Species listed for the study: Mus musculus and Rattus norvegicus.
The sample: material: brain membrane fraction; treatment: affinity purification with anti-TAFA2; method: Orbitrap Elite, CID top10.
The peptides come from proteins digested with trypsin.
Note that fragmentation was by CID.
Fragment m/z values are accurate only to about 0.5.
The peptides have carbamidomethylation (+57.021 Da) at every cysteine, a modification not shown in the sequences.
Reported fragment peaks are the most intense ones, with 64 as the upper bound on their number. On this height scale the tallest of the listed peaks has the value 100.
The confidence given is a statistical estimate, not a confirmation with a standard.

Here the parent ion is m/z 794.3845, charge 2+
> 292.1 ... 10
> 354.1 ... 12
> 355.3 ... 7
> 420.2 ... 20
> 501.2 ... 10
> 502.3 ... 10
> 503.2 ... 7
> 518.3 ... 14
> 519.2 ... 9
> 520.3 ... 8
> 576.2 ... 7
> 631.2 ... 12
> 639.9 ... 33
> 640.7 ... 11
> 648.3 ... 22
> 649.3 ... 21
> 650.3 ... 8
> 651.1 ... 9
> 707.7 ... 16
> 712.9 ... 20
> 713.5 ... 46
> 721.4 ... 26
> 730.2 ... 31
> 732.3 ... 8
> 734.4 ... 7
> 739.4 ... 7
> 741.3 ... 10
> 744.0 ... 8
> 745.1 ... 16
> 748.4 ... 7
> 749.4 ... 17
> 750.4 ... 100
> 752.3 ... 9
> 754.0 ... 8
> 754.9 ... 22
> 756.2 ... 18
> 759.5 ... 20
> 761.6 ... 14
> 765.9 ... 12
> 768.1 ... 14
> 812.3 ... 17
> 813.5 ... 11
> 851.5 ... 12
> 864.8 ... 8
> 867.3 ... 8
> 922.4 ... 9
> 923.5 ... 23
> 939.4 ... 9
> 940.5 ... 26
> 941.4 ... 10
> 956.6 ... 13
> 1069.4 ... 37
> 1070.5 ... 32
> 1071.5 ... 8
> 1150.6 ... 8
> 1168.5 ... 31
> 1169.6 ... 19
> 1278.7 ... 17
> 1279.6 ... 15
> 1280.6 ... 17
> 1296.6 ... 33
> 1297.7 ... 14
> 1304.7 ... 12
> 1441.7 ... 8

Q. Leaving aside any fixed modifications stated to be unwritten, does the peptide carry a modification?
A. Nope.

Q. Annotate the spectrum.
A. y4 (518.3), y5 (649.3), y6 (812.3), y7 (940.5), y8 (1069.4), y9 (1168.5), y10 (1296.6), b2 (292.1), b3 (420.2), b5 (648.3), b7 (939.4), b10 (1304.7), b11 (1441.7), b11++ (721.4), y9-H2O (1150.6), y10-H2O++ (639.9), b4-NH3 (502.3), a6 (748.4), b4-H2O or y4-NH3 (501.2), b5-NH3 or y5-H2O (631.2), b7-NH3 or y7-H2O (922.4), y5 isotope (650.3), y6 isotope (813.5), y7 isotope (941.4), y9 isotope (1169.6), y10 isotope (1297.7)

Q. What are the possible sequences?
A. YKQVEQYMSFHK, probability 99%

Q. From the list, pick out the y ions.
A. y4, y5, y6, y7, y8, y9 and y10.

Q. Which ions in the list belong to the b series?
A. b2, b3, b5, b7, b10 and b11.

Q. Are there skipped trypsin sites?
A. The number of missed sites is 1: after K2.